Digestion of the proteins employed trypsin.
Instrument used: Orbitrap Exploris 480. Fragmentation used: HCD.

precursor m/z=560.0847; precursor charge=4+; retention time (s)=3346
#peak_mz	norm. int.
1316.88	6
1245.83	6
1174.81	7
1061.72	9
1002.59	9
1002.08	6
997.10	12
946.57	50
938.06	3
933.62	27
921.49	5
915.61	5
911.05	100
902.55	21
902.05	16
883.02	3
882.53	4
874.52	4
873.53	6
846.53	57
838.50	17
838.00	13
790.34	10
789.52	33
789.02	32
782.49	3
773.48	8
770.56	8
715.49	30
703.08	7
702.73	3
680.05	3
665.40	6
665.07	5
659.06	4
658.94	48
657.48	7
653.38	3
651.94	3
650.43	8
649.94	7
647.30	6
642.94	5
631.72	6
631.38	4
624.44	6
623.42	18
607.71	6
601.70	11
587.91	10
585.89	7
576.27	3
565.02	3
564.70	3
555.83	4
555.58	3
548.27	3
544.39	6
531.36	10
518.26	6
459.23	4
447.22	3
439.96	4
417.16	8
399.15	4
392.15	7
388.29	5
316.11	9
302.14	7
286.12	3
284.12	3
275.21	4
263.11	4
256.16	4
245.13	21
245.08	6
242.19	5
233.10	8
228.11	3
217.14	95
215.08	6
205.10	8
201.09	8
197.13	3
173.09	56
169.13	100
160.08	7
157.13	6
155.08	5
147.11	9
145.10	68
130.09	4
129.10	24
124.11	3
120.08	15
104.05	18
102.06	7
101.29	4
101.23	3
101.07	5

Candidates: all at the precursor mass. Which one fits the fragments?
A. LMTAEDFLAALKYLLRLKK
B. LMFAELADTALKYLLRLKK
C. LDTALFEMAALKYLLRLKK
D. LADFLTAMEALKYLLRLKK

Option A.

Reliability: 99%
What each peak is: y15 2+ (911.05) | a2 (217.14) | int TA-CO (145.10) | y14 2+ (846.53) | int TA (173.09) | y16 2+ (946.57) | y11 2+ (658.94) | y13 2+ isotope (789.52) | y13 2+ (789.02) | y12 2+ (715.49) | y7 (933.62) | y1-H2O (129.10) | y15-NH3 2+ (902.55) | b2 (245.13) | y10 2+ (623.42) | immonium M (104.05) | y15-H2O 2+ (902.05) | immonium F (120.08) | y17 2+ (997.10) | y9 2+ (587.91) | b7-H2O (790.34) | y8 2+ (531.36) | int AED (316.11) | y8 (1061.72) | y1 (147.11) | int MT (233.10) | int AE (201.09) | int MT-CO (205.10) | int TAED (417.16) | y11-NH3 2+ (650.43) | y6 (770.56) | int TAE (302.14) | int EDF (392.15) | immonium E (102.06) | y9 (1174.81) | y5 (657.48) | int ED (245.08) | y4 (544.39) | y10 (1245.83) | y11 (1316.88) | y15 3+ (607.71) | y16 3+ isotope (631.72) | int MT-H2O (215.08) | int TA-H2O (155.08) | y17 3+ (665.07) | y3 (388.29) | int LK (242.19) | y1-NH3 (130.09) | y16 3+ (631.38) | y2 (275.21) | int LAA (256.16) | precursor-NH3 4+ (555.83) | y16-NH3 2+ (938.06) | int TAE-H2O (284.12) | precursor-H2O 4+ (555.58)